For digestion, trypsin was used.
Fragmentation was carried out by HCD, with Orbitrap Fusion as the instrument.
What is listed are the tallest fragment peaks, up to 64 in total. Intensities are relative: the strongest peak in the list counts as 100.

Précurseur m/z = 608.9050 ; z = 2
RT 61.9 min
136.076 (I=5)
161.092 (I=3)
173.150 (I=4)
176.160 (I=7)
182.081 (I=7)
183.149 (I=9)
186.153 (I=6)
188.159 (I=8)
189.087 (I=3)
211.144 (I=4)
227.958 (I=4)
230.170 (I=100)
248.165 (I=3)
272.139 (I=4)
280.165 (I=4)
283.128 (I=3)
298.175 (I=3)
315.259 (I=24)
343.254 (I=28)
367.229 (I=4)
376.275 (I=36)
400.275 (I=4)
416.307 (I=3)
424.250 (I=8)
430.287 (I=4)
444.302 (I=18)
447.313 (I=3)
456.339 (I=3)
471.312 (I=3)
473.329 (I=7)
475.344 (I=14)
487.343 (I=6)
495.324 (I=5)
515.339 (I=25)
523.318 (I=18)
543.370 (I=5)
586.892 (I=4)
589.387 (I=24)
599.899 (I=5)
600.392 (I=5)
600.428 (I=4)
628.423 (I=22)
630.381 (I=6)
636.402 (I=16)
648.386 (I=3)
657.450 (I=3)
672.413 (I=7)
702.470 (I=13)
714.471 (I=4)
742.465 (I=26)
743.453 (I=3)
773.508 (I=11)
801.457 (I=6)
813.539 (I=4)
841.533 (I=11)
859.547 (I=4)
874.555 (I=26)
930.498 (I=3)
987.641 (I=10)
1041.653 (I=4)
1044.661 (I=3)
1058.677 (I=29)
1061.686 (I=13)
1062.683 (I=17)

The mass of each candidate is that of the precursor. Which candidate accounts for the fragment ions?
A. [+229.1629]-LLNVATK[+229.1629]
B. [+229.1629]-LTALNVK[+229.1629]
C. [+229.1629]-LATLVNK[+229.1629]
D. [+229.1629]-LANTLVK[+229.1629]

B ([+229.1629]-LTALNVK[+229.1629]). A count of matched b and y ions gives 5 for A, 12 for B, 8 for C and 6 for D.

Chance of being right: 99%
What each peak is: 376.275 is y1 | 475.344 is y2 | 589.387 is y3 | 702.470 is y4 | 773.508 is y5 | 874.555 is y6 | 343.254 is b1 | 444.302 is b2 | 515.339 is b3 | 628.423 is b4 | 742.465 is b5 | 841.533 is b6 | 315.259 is a1 | 416.307 is a2 | 487.343 is a3 | 600.428 is a4 | 714.471 is a5 | 813.539 is a6 | 599.899 is parent-H2O^2 | 600.392 is parent-NH3^2 | 230.170 is whole tag